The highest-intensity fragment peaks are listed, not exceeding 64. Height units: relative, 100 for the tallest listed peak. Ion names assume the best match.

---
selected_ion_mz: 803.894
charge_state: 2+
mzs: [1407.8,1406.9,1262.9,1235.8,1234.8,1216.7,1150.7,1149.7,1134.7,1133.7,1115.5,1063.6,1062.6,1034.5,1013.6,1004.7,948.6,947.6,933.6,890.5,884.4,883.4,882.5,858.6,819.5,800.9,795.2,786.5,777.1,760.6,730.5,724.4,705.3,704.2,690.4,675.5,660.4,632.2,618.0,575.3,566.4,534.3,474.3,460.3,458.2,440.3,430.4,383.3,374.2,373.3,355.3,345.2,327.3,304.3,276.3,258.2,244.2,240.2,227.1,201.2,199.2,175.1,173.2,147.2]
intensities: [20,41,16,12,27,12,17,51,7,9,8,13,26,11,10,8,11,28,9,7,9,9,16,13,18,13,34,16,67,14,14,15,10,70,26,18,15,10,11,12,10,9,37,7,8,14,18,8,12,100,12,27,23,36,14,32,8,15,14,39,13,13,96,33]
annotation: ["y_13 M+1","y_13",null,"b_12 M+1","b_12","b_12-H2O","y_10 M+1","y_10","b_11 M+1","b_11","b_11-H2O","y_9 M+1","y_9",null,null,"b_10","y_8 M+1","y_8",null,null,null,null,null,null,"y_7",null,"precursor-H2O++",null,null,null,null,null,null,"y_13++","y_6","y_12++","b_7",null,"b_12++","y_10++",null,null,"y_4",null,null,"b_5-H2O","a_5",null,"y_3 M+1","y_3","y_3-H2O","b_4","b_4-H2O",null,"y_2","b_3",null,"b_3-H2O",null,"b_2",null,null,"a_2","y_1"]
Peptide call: SLGSLSDKESETPEK (prob. 0.99)
Modifications: none | Matched intensity: 71% | Bonds covered: 13 of 14 | Source protein: Serine/threonine-protein kinase tousled-like 1 (TLK1, Q9UKI8) | Measured neutral mass: 1605.773 Da | Specificity: one end was not made by the enzyme | Residues whose order the peaks leave open: S1-L2

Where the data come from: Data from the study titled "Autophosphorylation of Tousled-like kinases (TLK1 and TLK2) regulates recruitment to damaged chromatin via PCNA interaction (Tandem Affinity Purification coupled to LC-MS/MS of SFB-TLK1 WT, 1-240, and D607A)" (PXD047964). Sample organism: Homo sapiens. Sample details: strain: HEK293T; material: cells; treatment: tandem affinity purification with SFB-TLK1 bait; extract: streptavidin and S-protein affinity purified complexes. Protease: trypsin. The measurements were made on Orbitrap Fusion Lumos. Expect fragment mass errors of up to 0.5 m/z.